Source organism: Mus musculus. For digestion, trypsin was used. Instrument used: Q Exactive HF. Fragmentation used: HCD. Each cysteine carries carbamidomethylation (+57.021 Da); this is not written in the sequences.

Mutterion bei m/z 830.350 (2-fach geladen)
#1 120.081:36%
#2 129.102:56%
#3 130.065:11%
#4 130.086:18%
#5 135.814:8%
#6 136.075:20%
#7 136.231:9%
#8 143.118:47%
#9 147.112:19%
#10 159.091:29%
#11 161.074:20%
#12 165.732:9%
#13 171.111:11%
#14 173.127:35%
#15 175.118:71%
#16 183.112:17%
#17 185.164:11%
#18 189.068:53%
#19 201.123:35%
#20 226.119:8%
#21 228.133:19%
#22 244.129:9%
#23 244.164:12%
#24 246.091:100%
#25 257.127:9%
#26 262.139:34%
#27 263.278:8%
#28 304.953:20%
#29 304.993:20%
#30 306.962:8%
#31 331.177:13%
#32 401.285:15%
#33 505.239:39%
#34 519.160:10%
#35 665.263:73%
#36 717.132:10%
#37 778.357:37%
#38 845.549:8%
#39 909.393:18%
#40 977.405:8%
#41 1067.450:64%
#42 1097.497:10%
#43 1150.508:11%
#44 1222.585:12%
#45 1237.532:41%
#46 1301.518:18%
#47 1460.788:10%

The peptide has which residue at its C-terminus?
Lysine [K].

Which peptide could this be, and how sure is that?
GMGLSM(+15.99)GTMICGWDK
Reliability: secure

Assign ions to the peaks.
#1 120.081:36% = unassigned
#2 129.102:56% = y1-H2O
#3 130.065:11% = unassigned
#4 130.086:18% = y1-NH3
#5 135.814:8% = unassigned
#6 136.075:20% = unassigned
#7 136.231:9% = unassigned
#8 143.118:47% = internal GL-CO
#9 147.112:19% = y1
#10 159.091:29% = imm(W)
#11 161.074:20% = a2
#12 165.732:9% = unassigned
#13 171.111:11% = internal GL
#14 173.127:35% = internal LS-CO
#15 175.118:71% = unassigned
#16 183.112:17% = internal LS-H2O
#17 185.164:11% = unassigned
#18 189.068:53% = b2
#19 201.123:35% = internal LS
#20 226.119:8% = unassigned
#21 228.133:19% = unassigned
#22 244.129:9% = y2-H2O
#23 244.164:12% = unassigned
#24 246.091:100% = b3
#25 257.127:9% = unassigned
#26 262.139:34% = y2
#27 263.278:8% = unassigned
#28 304.953:20% = unassigned
#29 304.993:20% = unassigned
#30 306.962:8% = unassigned
#31 331.177:13% = unassigned
#32 401.285:15% = unassigned
#33 505.239:39% = y4
#34 519.160:10% = internal CGWD
#35 665.263:73% = y5
#36 717.132:10% = unassigned
#37 778.357:37% = y6
#38 845.549:8% = unassigned
#39 909.393:18% = y7
#40 977.405:8% = unassigned
#41 1067.450:64% = y9
#42 1097.497:10% = unassigned
#43 1150.508:11% = unassigned
#44 1222.585:12% = unassigned
#45 1237.532:41% = y11-CH4SO
#46 1301.518:18% = y11
#47 1460.788:10% = unassigned

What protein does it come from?
Proteasome subunit beta type-5 (Psmb5, O55234), residues 151 to 165.

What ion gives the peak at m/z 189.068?
Peak m/z 189.068 -> b2: the first 2 residues (GM), charge 1+.

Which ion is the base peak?
The ion b3 gives the peak at m/z 246.091; it corresponds to the first 3 residues (GMG), charge 1+.